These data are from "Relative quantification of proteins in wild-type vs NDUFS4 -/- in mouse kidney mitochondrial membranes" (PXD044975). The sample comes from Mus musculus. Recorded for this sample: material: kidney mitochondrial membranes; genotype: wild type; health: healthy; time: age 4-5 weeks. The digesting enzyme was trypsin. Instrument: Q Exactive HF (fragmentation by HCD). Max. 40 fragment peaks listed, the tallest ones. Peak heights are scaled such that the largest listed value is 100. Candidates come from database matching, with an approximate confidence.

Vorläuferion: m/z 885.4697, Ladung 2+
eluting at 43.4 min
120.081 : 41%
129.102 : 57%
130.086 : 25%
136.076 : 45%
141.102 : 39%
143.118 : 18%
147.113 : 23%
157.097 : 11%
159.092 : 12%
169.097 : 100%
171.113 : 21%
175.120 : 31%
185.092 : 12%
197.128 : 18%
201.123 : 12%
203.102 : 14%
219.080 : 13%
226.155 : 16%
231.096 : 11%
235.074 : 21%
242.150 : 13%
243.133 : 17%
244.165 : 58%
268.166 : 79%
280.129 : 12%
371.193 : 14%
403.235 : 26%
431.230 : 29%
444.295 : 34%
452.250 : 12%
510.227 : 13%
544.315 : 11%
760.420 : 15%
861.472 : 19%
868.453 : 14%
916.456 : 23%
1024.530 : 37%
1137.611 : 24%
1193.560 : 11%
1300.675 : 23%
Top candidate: TTPAVYIYTSGTTGLPK
Conf.: 99%
Modifications: none | Elemental formula: C81H128N18O26 | Monoisotopic mass: 1768.9247 Da | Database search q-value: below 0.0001 | Organism: Mus musculus | Precursor neutral mass: 1768.925 Da | Termini: one end was not made by the enzyme
Marked peaks:
  147.113 y1
  244.165 y2
  760.420 y8
  861.472 y9
  1024.530 y10
  1137.611 y11
  1300.675 y12
  203.102 b2
  371.193 b4
  129.102 y1-H2O
  130.086 y1-NH3
  226.155 y2-H2O
  185.092 b2-H2O
  452.250 b5-H2O
  268.166 internal-PAV
  431.230 internal-PAVY
  544.315 internal-PAVYI
  136.076 Y immonium